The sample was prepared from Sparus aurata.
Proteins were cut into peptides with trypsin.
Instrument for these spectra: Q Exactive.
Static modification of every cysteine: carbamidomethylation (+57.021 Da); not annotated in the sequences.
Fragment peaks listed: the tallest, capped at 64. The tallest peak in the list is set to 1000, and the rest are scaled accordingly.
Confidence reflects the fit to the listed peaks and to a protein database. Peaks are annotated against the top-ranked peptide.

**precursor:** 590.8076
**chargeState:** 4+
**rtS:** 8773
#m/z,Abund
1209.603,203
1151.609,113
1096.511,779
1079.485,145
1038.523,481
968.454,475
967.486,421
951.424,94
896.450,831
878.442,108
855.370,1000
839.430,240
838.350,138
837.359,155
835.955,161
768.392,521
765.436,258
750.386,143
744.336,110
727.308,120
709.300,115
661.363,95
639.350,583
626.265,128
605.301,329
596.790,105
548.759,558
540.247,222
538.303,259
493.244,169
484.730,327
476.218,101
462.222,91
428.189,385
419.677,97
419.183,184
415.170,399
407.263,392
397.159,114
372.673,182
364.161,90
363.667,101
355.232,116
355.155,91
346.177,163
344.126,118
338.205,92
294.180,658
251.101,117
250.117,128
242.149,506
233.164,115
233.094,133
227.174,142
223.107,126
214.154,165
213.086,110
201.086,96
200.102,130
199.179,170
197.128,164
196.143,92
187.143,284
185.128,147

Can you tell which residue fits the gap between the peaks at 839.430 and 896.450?
Observed 57.020, residue mass 57.021, matched to glycine (G).

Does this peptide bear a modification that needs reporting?
None.

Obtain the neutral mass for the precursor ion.
By the relation M = (m/z − 1.00728) × 4, M is 2359.201 Da.

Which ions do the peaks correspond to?
294.180 is y2, 407.263 is y3, 538.303 is y4, 639.350 is y5, 768.392 is y6, 839.430 is y7, 896.450 is y8, 967.486 is y9, 1038.523 is y10, 1151.609 is y11, 415.170 is b3, 626.265 is b5, 727.308 is b6, 364.161 is b6^2+, 855.370 is b7, 428.189 is b7^2+, 968.454 is b8, 484.730 is b8^2+, 1096.511 is b9, 548.759 is b9^2+, 1209.603 is b10, 605.301 is b10^2+, 750.386 is y6-H2O, 878.442 is y8-H2O, 397.159 is b3-H2O, 709.300 is b6-H2O, 355.155 is b6-H2O^2+, 837.359 is b7-H2O, 838.350 is b7-NH3, 419.183 is b7-H2O^2+, 419.677 is b7-NH3^2+, 951.424 is b8-NH3, 476.218 is b8-NH3^2+, 1079.485 is b9-NH3, 540.247 is b9-NH3^2+, 596.790 is b10-NH3^2+, 250.117 is a2, 185.128 is LA internal, 199.179 is IL-CO internal, 200.102 is AAG internal, 201.086 is AE internal, 214.154 is QI-CO internal, 227.174 is IL internal, 233.094 is TM internal, 242.149 is QI internal, 346.177 is TML internal, 355.232 is IQI internal, 493.244 is TMLF internal

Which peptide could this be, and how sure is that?
  NYHPNTQIQILAAGAETMLFK (0.99)

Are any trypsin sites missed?
Missed sites: 0.

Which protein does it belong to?
Scinderin like a (scinla, A0A671V506), residues 313 to 333.

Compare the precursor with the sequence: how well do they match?
The theoretical value, m/z 590.8071, yields a relative error of +0.8 ppm.

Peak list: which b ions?
b3, b5, b6, b7, b8, b9 and b10.